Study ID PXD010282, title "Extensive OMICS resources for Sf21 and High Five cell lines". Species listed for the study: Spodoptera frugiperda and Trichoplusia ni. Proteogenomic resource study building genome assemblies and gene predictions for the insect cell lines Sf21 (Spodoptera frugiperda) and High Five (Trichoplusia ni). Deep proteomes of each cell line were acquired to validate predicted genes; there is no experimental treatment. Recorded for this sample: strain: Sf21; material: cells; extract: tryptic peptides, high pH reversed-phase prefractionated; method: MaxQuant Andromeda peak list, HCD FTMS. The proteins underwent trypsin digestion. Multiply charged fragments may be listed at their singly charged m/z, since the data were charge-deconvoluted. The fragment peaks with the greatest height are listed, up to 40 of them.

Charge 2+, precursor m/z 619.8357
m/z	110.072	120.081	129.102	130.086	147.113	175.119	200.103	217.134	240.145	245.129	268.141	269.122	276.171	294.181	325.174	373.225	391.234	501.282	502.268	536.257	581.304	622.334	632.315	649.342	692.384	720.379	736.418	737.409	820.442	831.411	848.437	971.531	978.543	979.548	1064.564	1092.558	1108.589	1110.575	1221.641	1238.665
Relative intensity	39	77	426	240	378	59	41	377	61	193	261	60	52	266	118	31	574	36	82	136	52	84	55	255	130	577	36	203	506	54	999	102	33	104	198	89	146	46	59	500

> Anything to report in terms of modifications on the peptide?
Affirmative: cyclisation to pyroglutamate on the N-terminus.

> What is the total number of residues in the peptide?
A total of 11 residues.

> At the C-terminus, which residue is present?
Residue: lysine (K).

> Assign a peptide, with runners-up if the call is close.
(pyro)-QRPGNLAQPFK
Probability correct: 0.99

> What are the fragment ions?
848.437 (b8), 720.379 (b7), 391.234 (y3), 820.442 (a8), 1238.665 (precursor), 129.102 (y1-H2O), 147.113 (y1), 217.134 (internal-PF-CO), 294.181 (y2), 268.141 (b2), 649.342 (b6), 130.086 (y1-NH3), 1064.564 (a10), 245.129 (internal-PF), 536.257 (b5), 692.384 (a7), 325.174 (b6 2+), 971.531 (y9), 1092.558 (b10), 502.268 (y4-NH3), 120.081 (Imm-F), 240.145 (a2), 632.315 (b6-NH3), 831.411 (b8-NH3), 276.171 (y2-H2O), 581.304 (internal-PGNLAQ), 200.103 (internal-AQ), 501.282 (y4-H2O), 373.225 (y3-H2O)